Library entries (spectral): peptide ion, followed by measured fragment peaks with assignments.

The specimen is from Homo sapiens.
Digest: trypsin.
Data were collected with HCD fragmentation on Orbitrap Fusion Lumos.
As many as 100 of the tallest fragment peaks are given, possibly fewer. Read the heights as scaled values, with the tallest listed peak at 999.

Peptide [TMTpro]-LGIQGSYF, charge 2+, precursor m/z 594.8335
mz=1034.522; y=13
mz=1032.513; y=11
mz=1029.499; y=17
mz=1028.506; y=11
mz=1023.575; y=13; annotation=b7+
mz=1017.649; y=11
mz=1015.646; y=11
mz=1013.636; y=13
mz=1011.636; y=16
mz=995.587; y=13; annotation=a7+
mz=929.508; y=13
mz=913.513; y=13
mz=860.517; y=213; annotation=b6+
mz=842.506; y=336; annotation=b6-H2O+
mz=832.521; y=99; annotation=a6+
mz=825.480; y=12
mz=815.496; y=15
mz=784.395; y=12
mz=773.485; y=149; annotation=b5+
mz=756.458; y=17; annotation=b5-NH3+
mz=716.463; y=188; annotation=b4+
mz=688.468; y=30; annotation=a4+
mz=679.411; y=41
mz=668.372; y=14
mz=637.331; y=10
mz=605.431; y=37
mz=588.404; y=675; annotation=b3+
mz=587.422; y=11
mz=577.364; y=23
mz=576.850; y=31
mz=573.898; y=12
mz=566.327; y=54
mz=560.410; y=133; annotation=a3+
mz=538.331; y=15
mz=508.342; y=24
mz=488.281; y=14
mz=475.320; y=587; annotation=b2+
mz=451.320; y=40
mz=433.292; y=25
mz=419.258; y=21
mz=418.299; y=159; annotation=b1+
mz=412.753; y=11
mz=391.161; y=12
mz=390.304; y=37; annotation=a1+
mz=387.246; y=81
mz=373.151; y=24
mz=358.735; y=28
mz=329.150; y=137; annotation=y2+
mz=312.123; y=14
mz=305.214; y=36; annotation=tag ion
mz=294.706; y=26
mz=290.113; y=16
mz=280.709; y=20
mz=273.119; y=22; annotation=internal QGS
mz=262.119; y=23
mz=256.093; y=15
mz=255.109; y=80; annotation=internal QGS-H2O
mz=242.150; y=10; annotation=internal IQ
mz=238.082; y=41
mz=237.098; y=27
mz=233.180; y=10
mz=230.170; y=28
mz=227.113; y=11
mz=223.107; y=100
mz=206.081; y=14
mz=205.097; y=19
mz=199.785; y=14
mz=188.070; y=20
mz=186.087; y=14; annotation=internal QG
mz=178.411; y=214
mz=178.404; y=300
mz=175.087; y=12
mz=169.061; y=50
mz=168.077; y=13
mz=166.086; y=82; annotation=y1+
mz=159.092; y=27
mz=145.061; y=10; annotation=internal GS
mz=136.076; y=999; annotation=imm. Y
mz=120.081; y=147; annotation=imm. F
mz=119.049; y=45
mz=110.071; y=11
Confidence: 0.99

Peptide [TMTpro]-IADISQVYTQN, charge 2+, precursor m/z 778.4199
mz=1398.734; y=35
mz=1395.727; y=40
mz=1394.724; y=39
mz=1194.668; y=83; annotation=b8+
mz=1031.605; y=482; annotation=b7+
mz=1003.610; y=80; annotation=a7+
mz=987.615; y=35
mz=961.490; y=36
mz=932.537; y=799; annotation=b6+
mz=914.526; y=272; annotation=b6-H2O+
mz=904.542; y=111; annotation=a6+
mz=821.505; y=98
mz=804.479; y=294; annotation=b5+
mz=786.468; y=215; annotation=b5-H2O+
mz=750.431; y=70
mz=717.447; y=535; annotation=b4+
mz=689.452; y=37; annotation=a4+
mz=665.343; y=382
mz=637.348; y=76
mz=604.363; y=999; annotation=b3+
mz=516.307; y=50
mz=507.219; y=42; annotation=y4-H2O+
mz=489.336; y=129; annotation=b2+
mz=457.767; y=83
mz=451.321; y=69
mz=418.299; y=239; annotation=b1+
mz=402.743; y=145
mz=393.738; y=257
mz=390.304; y=53; annotation=a1+
mz=375.166; y=56
mz=362.167; y=93; annotation=y3+
mz=359.226; y=65
mz=346.176; y=45
mz=345.140; y=81; annotation=y3-NH3+
mz=305.214; y=62; annotation=tag ion
mz=284.087; y=57
mz=265.118; y=85
mz=261.119; y=129; annotation=y2+
mz=247.108; y=56
mz=244.093; y=198; annotation=y2-NH3+
mz=243.109; y=319; annotation=y2-H2O+
mz=237.123; y=69
mz=235.144; y=46
mz=230.170; y=64
mz=230.113; y=261
mz=230.081; y=37
mz=227.066; y=122
mz=226.082; y=86
mz=216.098; y=91
mz=212.103; y=47
mz=209.055; y=35
mz=195.076; y=76
mz=192.102; y=35
mz=181.061; y=33
mz=178.407; y=444
mz=175.119; y=30
mz=149.658; y=32
mz=149.648; y=32
mz=149.633; y=37
mz=149.623; y=45
mz=149.618; y=33
mz=149.614; y=46
mz=149.608; y=46
mz=149.604; y=40
mz=149.599; y=60
mz=149.594; y=48
mz=149.589; y=81
mz=149.584; y=59
mz=149.579; y=82
mz=149.574; y=77
mz=149.569; y=89
mz=149.564; y=156
mz=149.559; y=156
mz=149.554; y=273
mz=149.549; y=233
mz=149.544; y=354
mz=149.539; y=697
mz=149.533; y=554
mz=149.528; y=205
mz=149.523; y=272
mz=149.518; y=204
mz=149.513; y=138
mz=149.508; y=130
mz=149.503; y=61
mz=149.498; y=90
mz=149.493; y=58
mz=149.488; y=71
mz=149.483; y=59
mz=149.478; y=46
mz=149.473; y=58
mz=149.468; y=34
mz=149.464; y=50
mz=149.458; y=32
mz=149.454; y=40
mz=149.449; y=35
mz=149.444; y=31
mz=149.439; y=35
mz=149.429; y=36
mz=136.076; y=225; annotation=imm. Y
mz=119.082; y=58
Confidence: 0.99

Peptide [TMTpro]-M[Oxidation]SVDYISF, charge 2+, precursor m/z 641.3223
mz=1237.442; y=17
mz=1104.567; y=22
mz=1029.524; y=52; annotation=b6+
mz=1025.069; y=19
mz=1001.528; y=23; annotation=a6+
mz=965.526; y=68; annotation=b6-CH4SO+
mz=937.530; y=29
mz=931.088; y=19
mz=929.537; y=25
mz=916.441; y=490; annotation=b5+
mz=888.445; y=162; annotation=a5+
mz=884.538; y=40
mz=883.534; y=22
mz=852.443; y=276; annotation=b5-CH4SO+
mz=824.448; y=75
mz=761.287; y=19
mz=753.377; y=999; annotation=b4+
mz=753.334; y=13
mz=752.373; y=28
mz=732.876; y=15
mz=689.378; y=433; annotation=b4-CH4SO+
mz=670.966; y=16
mz=666.154; y=15
mz=638.351; y=110; annotation=b3+
mz=610.355; y=29; annotation=a3+
mz=574.351; y=48; annotation=b3-CH4SO+
mz=539.282; y=135; annotation=b2+
mz=521.271; y=39; annotation=b2-H2O+
mz=460.576; y=17
mz=453.716; y=14
mz=452.250; y=141; annotation=b1+
mz=451.321; y=30
mz=442.273; y=27
mz=435.673; y=17
mz=398.513; y=18
mz=388.251; y=30
mz=388.026; y=16
mz=377.192; y=43
mz=368.189; y=43
mz=364.187; y=21; annotation=internal YIS
mz=354.189; y=26
mz=352.629; y=17
mz=347.337; y=15
mz=347.234; y=18
mz=346.177; y=20; annotation=internal YIS-H2O
mz=319.678; y=19
mz=310.673; y=25
mz=305.681; y=47
mz=305.214; y=40; annotation=tag ion
mz=303.627; y=14
mz=302.655; y=22
mz=302.134; y=28; annotation=internal SVD
mz=301.656; y=22
mz=300.754; y=14
mz=296.676; y=121
mz=279.098; y=18; annotation=internal DY
mz=273.701; y=15
mz=269.653; y=18
mz=268.605; y=15
mz=253.118; y=373; annotation=y2+
mz=251.102; y=88; annotation=internal DY-CO
mz=249.159; y=40
mz=246.502; y=14
mz=244.576; y=14
mz=235.107; y=47; annotation=y2-H2O+
mz=230.170; y=23
mz=230.113; y=16
mz=229.404; y=15
mz=217.803; y=14
mz=217.256; y=14
mz=217.173; y=20
mz=215.102; y=29; annotation=internal VD
mz=207.112; y=109
mz=204.171; y=13
mz=201.123; y=69; annotation=internal IS
mz=199.786; y=23
mz=199.504; y=16
mz=192.703; y=13
mz=178.412; y=279
mz=178.405; y=769
mz=177.988; y=14
mz=175.119; y=20
mz=173.651; y=15
mz=173.538; y=14
mz=173.128; y=24; annotation=internal IS-CO
mz=170.005; y=13
mz=166.086; y=260; annotation=y1+
mz=159.113; y=15
mz=156.372; y=13
mz=149.537; y=17
mz=138.938; y=12
mz=136.076; y=535; annotation=imm. Y
mz=120.081; y=196; annotation=imm. F
mz=119.049; y=35
mz=116.906; y=14
mz=110.071; y=12
Confidence: 0.99

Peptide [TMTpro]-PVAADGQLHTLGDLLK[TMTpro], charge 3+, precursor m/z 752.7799
mz=1821.444; y=46
mz=1499.895; y=41; annotation=y11+ isotope
mz=1498.891; y=40; annotation=y11+
mz=1419.707; y=44
mz=1200.727; y=195; annotation=y8+
mz=1194.662; y=56
mz=1183.721; y=49; annotation=y8-H2O+ isotope
mz=1182.717; y=48; annotation=y8-H2O+
mz=1063.668; y=584; annotation=y7+
mz=1056.601; y=945; annotation=b8+
mz=1051.104; y=224
mz=1048.598; y=263
mz=1048.098; y=97
mz=1045.656; y=53; annotation=y7-H2O+
mz=1039.592; y=95
mz=1038.587; y=52; annotation=b8-H2O+
mz=1037.547; y=38
mz=1028.603; y=112; annotation=a8+
mz=1012.610; y=44
mz=977.062; y=48
mz=962.620; y=608; annotation=y6+
mz=943.517; y=999; annotation=b7+
mz=915.522; y=132; annotation=a7+
mz=904.008; y=100; annotation=b15++ isotope
mz=903.511; y=48; annotation=b15++
mz=849.537; y=901; annotation=y5+
mz=847.468; y=161
mz=846.966; y=77; annotation=b14++
mz=833.477; y=74
mz=832.485; y=109
mz=815.458; y=223; annotation=b6+
mz=792.515; y=212; annotation=y4+
mz=790.925; y=465; annotation=b13++ isotope
mz=790.424; y=283; annotation=b13++
mz=781.918; y=70; annotation=b13-NH3++
mz=781.418; y=61; annotation=b13-H2O++
mz=758.437; y=579; annotation=b5+
mz=749.950; y=56; annotation=y11++
mz=747.109; y=393; annotation=p-NH3+++
mz=746.775; y=174; annotation=p-H2O+++
mz=741.440; y=59; annotation=y11-NH3++
mz=732.910; y=92; annotation=b12++
mz=704.400; y=86; annotation=b11++
mz=702.379; y=60
mz=695.895; y=131; annotation=b11-H2O++ isotope
mz=695.394; y=123; annotation=b11-H2O++
mz=690.402; y=41
mz=681.897; y=93
mz=681.398; y=59
mz=677.488; y=528; annotation=y3+
mz=665.453; y=43
mz=648.359; y=465; annotation=b10++ isotope
mz=647.857; y=429; annotation=b10++
mz=643.410; y=356; annotation=b4+
mz=639.353; y=390; annotation=b10-H2O++ isotope
mz=638.852; y=363; annotation=b10-H2O++
mz=634.362; y=127
mz=633.860; y=99
mz=625.846; y=147
mz=625.356; y=81
mz=624.854; y=66
mz=600.867; y=167; annotation=y8++
mz=597.333; y=437; annotation=b9++
mz=591.862; y=158; annotation=y8-H2O++
mz=583.336; y=169
mz=575.334; y=47
mz=574.824; y=39
mz=572.373; y=487; annotation=b3+
mz=564.404; y=536; annotation=y2+
mz=552.367; y=49
mz=537.277; y=47
mz=528.804; y=39
mz=524.246; y=61
mz=506.236; y=47
mz=501.336; y=427; annotation=b2+
mz=473.341; y=74; annotation=a2+
mz=451.320; y=895; annotation=y1+
mz=408.233; y=123
mz=388.287; y=57
mz=352.198; y=61; annotation=internal LHT
mz=334.187; y=53; annotation=internal LHT-H2O
mz=333.104; y=60
mz=322.208; y=58
mz=305.214; y=207; annotation=tag ion
mz=301.114; y=64; annotation=internal DGQ
mz=258.108; y=51; annotation=internal AAD
mz=251.150; y=75; annotation=internal LH
mz=239.113; y=174; annotation=internal HT
mz=233.180; y=60
mz=232.176; y=53
mz=230.170; y=175
mz=223.155; y=63; annotation=internal LH-CO
mz=221.103; y=63; annotation=internal HT-H2O
mz=193.108; y=40
mz=187.144; y=44
mz=186.087; y=43; annotation=internal GQ
mz=178.415; y=48
mz=178.411; y=599
mz=178.404; y=935
mz=110.071; y=813; annotation=imm. H
Confidence: 0.99